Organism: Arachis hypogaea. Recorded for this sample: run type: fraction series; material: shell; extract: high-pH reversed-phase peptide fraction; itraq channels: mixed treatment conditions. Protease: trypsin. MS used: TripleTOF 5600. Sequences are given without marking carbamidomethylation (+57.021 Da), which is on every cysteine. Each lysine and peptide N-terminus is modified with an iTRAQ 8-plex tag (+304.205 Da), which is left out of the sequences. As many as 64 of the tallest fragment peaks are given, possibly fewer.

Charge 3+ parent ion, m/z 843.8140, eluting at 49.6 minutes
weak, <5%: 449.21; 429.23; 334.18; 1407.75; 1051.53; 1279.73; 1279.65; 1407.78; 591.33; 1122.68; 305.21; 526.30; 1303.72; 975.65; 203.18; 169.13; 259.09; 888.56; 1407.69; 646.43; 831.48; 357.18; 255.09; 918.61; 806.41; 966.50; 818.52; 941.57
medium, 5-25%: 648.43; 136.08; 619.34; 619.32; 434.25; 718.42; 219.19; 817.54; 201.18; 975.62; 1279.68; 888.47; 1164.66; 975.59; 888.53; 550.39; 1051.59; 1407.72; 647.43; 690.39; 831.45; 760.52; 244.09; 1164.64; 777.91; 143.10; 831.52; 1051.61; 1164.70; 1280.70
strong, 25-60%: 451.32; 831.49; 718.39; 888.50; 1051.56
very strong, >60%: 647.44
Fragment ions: imm(Y) 136.08 | internal-DQ 244.09 | internal-IGY 334.18 | internal-LDQ 357.18 | b1 434.25 | y1 451.32 | y2 550.39 | a3 591.33 | b3 619.34 | y3 647.44 | y4 760.52 | y5 817.54 | b5 831.49 | b6 888.50 | y7 975.62 | b7 1051.56 | y8 1122.68 | b8 1164.66 | b9 1279.68 | b10 1407.75
Possible sequences:
  EGQVIGYLDQFGTGLPVK	99%
Elemental formula: C102[13C]14H185N27[15N]2O33 | Cleavages seen: 14 of 17 | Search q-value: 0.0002 | Precursor neutral mass: 2528.420 Da